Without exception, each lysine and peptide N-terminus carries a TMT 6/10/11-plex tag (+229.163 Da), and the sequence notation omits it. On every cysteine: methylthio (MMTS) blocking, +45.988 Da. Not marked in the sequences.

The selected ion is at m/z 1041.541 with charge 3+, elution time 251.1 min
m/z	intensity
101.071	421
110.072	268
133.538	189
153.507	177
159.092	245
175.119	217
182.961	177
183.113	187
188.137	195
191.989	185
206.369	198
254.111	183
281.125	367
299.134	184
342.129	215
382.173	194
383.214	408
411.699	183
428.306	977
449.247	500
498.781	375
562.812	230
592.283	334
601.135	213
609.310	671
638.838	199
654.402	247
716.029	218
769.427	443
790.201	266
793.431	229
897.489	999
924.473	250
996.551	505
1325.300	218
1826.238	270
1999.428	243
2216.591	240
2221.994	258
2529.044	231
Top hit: VVPEDQVQSTALSVMAQWMAIPEHAR [90%]
Chemical formula: C134[13C]4H221N36[15N]O41S2 | Calculated monoisotopic mass: 3121.5892 Da | Explained intensity: 52% | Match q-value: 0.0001 | Source protein: Enoyl-CoA delta isomerase 1, mitochondrial (ECI1, G1U0Y6) | Residues: 167-192 | Neutral mass: 3121.601 Da | Stretches of unproven order: V1-V2, P3-E4, Q8-W18, A20-I21, P22-E23, H24-A25
Ion assignments:
101.071 → Q immonium
110.072 → H immonium
159.092 → W immonium
175.119 → y1+
342.129 → int(PED)
383.214 → y3+
428.306 → b2+
592.283 → y5-NH3+
609.310 → y5+
654.402 → b4+
769.427 → b5+
793.431 → y7+
897.489 → b6+
924.473 → y8+
996.551 → b7+

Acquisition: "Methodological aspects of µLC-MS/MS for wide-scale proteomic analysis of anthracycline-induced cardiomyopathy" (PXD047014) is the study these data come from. Biological source: Oryctolagus cuniculus. The study tests whether microflow LC-MS/MS can replace nanoflow LC-MS/MS for deep TMT-based proteomics, applied to rabbit left ventricular myocardium from severe daunorubicin-induced cardiomyopathy. Three daunorubicin-treated and three saline control rabbits were TMT-labelled, pooled, and analysed after 1D or 2D (high-pH fractionation) separation. Sample details: strain: New Zealand White; material: left ventricular myocardium; tmt channels: daunorubicin-treated and saline control, 3 animals each. The protein sample was treated with trypsin for digestion. MS2 spectra: HCD, acquired on Q Exactive.